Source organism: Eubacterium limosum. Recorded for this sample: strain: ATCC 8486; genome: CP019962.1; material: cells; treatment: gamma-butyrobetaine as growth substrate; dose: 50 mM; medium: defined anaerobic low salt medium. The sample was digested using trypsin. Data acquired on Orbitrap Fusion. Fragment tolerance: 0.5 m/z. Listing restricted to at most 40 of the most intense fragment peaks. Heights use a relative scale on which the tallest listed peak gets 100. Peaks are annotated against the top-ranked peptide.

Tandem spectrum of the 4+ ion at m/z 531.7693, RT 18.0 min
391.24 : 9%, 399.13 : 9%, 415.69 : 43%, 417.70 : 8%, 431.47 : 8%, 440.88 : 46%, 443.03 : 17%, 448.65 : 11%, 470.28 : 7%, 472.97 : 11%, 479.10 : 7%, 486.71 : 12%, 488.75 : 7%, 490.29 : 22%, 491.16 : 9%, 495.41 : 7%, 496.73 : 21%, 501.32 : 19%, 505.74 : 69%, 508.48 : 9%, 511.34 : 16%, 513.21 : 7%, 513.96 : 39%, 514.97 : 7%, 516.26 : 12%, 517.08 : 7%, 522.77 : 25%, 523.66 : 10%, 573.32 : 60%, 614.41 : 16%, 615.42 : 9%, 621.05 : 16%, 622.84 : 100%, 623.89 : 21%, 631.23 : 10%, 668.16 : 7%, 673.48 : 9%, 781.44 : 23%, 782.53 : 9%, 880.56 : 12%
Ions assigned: [(516.26, "y9++"), (573.32, "y10++ +N"), (622.84, "y11++ +V"), (415.69, "y11+++"), (668.16, "b5"), (781.44, "b6 +L"), (391.24, "b6++"), (880.56, "b7 +V"), (440.88, "b7++"), (490.29, "b8++ +V"), (621.05, "b10++ +NF"), (782.53, "b6 iso1")]
Matches:
1. KYNFDLVVNFAAESHVDR	strong
Mods: none
Chemical formula: C96H142N26O29
Precursor error: +2.1 ppm
Matched intensity: 47%
Backbone bonds with an ion: 6 of 17
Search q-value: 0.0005
Protein's organism: Eubacterium limosum